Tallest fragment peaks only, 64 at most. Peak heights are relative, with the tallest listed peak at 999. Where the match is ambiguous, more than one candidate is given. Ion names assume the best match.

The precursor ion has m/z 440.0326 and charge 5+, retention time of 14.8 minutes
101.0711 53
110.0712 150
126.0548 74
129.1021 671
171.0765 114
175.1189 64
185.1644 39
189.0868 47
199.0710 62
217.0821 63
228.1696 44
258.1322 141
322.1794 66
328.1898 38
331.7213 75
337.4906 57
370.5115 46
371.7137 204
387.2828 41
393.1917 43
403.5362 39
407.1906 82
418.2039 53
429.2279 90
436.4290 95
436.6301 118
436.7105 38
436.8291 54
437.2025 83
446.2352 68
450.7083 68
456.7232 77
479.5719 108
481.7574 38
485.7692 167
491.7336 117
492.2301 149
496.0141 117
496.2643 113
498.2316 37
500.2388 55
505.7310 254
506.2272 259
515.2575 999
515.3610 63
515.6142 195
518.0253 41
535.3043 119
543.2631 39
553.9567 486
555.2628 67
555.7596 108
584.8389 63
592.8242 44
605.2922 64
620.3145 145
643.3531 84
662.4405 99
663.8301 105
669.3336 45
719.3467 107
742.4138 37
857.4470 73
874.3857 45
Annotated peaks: 175.1189 (y1); 418.2039 (y3); 515.2575 (y4); 258.1322 (y4^2); 643.3531 (y5); 322.1794 (y5^2); 742.4138 (y6); 371.7137 (y6^2); 857.4470 (y7); 429.2279 (y7^2); 485.7692 (y8^2); 535.3043 (y9^2); 584.8389 (y10^2); 543.2631 (b6); 498.2316 (y4-17); 199.0710 (b2-17); 874.3857 (b9-17); 437.2025 (b9-18^2); 505.7310 (b10-18^2); 506.2272 (b10-17^2); 555.2628 (b11-18^2); 555.7596 (b11-17^2); 605.2922 (b12-17^2); 719.3467 (b14-17^2); 101.0711 (a1); 436.4290 (parent-18^5); 436.6301 (parent-17^5); 228.1696 (internal VK); 110.0712 (Imm-H); 436.8291 (parent-17^5 13C)
Call: QSGGRGQYGHVVIDVKPNER
Probability correct: 0.99
Elemental formula: C93H150N32O30 | Calculated mass: 2195.1196 Da | Mass error: +3.2 ppm | Explained intensity: 51% | Bonds covered: 10 of 19 | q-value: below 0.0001 | Protein: Elongation factor G (fusA, B2UMU2) | Precursor neutral mass: 2195.127 Da

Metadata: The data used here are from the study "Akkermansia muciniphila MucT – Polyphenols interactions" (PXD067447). Species: Akkermansia muciniphila ATCC BAA-835. Sample details: strain: MucT (ATCC BAA-835); material: cells; medium: basal medium; treatment: vehicle control; time: 12 h. Digestion: trypsin. The measurements used Orbitrap Exploris 480 as the mass spectrometer and HCD for fragmentation.